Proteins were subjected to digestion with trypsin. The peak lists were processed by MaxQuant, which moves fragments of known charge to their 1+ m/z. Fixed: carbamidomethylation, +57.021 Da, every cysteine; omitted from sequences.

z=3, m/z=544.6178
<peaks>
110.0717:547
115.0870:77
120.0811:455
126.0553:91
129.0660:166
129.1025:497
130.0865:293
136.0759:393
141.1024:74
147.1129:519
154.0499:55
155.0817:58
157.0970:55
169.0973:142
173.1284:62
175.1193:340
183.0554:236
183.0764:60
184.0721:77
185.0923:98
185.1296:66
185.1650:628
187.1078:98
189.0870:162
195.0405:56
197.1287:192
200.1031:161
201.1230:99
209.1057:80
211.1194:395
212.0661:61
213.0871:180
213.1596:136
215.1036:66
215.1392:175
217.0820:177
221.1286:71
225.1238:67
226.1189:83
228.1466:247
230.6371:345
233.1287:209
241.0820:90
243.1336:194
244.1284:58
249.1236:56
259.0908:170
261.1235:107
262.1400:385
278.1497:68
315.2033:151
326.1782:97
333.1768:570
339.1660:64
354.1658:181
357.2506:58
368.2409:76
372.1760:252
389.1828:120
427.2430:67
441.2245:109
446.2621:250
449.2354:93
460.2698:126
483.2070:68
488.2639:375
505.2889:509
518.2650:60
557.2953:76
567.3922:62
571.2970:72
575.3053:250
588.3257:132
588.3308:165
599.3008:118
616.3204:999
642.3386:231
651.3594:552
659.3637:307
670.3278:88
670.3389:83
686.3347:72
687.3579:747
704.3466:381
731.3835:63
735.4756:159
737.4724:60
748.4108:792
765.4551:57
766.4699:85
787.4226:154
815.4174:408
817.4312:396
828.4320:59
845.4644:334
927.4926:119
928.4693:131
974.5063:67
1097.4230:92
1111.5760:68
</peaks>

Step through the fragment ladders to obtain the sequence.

At charge 3+, a precursor m/z of 544.6178 gives a neutral mass of 1630.832 Da.

Beginning at water plus a proton (19.018), read the y ions from the C-terminus:
y1 147.1129: +128.0951 = K
y2 262.1400: +115.0271 = D
y3 333.1768: +71.0368 = A
y4 446.2621: +113.0853 = L/I
y5 575.3053: +129.0432 = E
y6 704.3466: +129.0413 = E
y7 817.4312: +113.0846 = L/I
Spacing between the final y ion and MH+: 814.41 = a gap of unknown composition

Start at 1.007 (a proton) and follow the b series from the N-terminus:
b2 228.1466: +227.1393 = tentatively A + R, or L/I + N, or Q + V, order unknown
b4 488.2639: +260.1173 = tentatively L/I + M(+15.99), or P + Y, order unknown
b5 616.3204: +128.0565 = Q
b6 687.3579: +71.0375 = A
b7 815.4174: +128.0595 = Q

That gives [gap 227.1393][gap 260.1173]QAQLEELADK; these steps do not settle the rest. L stands for leucine or isoleucine, which have the same mass.

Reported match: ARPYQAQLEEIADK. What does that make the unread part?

Gap 227.1393 -> AR (227.138)
Gap 260.1173 -> PY (260.116)
Whole peptide: calculated 1630.831 Da, measured 1630.832.

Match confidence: secure
Marked peaks:
129.1025  y1-18
130.0865  y1-17
136.0759  Imm-Y
147.1129  y1
211.1194  b2-17
228.1466  b2
244.1284  y2-18
262.1400  y2
333.1768  y3
354.1658  int LEE-18
372.1760  int LEE
389.1828  int PYQ
446.2621  y4
460.2698  a4
488.2639  b4
557.2953  y5-18
575.3053  y5
588.3257  a5
616.3204  b5
659.3637  a6
670.3278  b6-17
686.3347  y6-18
687.3579  b6
704.3466  y6
787.4226  a7
815.4174  b7
817.4312  y7
928.4693  y8-17